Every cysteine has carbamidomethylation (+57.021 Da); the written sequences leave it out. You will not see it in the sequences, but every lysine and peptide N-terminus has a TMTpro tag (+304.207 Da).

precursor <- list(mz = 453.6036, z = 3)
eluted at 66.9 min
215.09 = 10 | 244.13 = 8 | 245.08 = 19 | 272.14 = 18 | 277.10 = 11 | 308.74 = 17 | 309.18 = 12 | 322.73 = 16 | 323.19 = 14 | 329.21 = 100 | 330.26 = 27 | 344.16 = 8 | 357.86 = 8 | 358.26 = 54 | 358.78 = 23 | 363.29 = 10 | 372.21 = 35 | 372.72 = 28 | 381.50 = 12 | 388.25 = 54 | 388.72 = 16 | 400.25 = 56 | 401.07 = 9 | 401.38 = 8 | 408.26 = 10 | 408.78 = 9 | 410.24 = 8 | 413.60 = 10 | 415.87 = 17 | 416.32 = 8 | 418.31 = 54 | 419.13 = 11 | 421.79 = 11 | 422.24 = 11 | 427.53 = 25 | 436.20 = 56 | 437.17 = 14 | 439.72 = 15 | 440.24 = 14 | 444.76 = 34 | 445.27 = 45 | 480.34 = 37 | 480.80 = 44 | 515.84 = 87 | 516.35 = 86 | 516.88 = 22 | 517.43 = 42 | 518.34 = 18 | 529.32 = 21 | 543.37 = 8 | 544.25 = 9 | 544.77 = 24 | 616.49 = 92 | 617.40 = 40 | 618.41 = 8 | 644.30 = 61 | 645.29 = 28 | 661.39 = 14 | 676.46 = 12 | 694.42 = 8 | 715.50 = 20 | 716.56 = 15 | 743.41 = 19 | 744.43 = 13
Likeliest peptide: LVVVDEAGPR
Chance of being right: 99%
Mods: only the fixed ones | Monoisotopic mass: 1357.7890 Da | Intensity explained: 45% | Bonds covered: 8 of 9 | Protein's organism: Streptomyces formicae | Residues whose order the peaks leave open: P9-R10
Peak assignments:
y2	272.14
y3	329.21
y4	400.25
y5	529.32
y6	644.30
y6^2	322.73
y7	743.41
y7^2	372.21
y8^2	421.79
b1	418.31
b3	616.49
b4	715.50
b5^2	415.87
b6^2	480.34
b7^2	515.84
b8^2	544.25
y4 13C	401.07
b1 13C	419.13
b3 13C	617.40
y6 13C	645.29

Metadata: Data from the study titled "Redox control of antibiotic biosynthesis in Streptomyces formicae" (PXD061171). This sample is of Streptomyces formicae origin. Conditions of this sample: material: whole-cell biomass; medium: SFM agar; time: 5 days growth. Proteolysis was carried out with trypsin. Mass spectrometer: Orbitrap Eclipse. Fragmentation method: CID. MS2 resolution: low (0.5 m/z tolerance).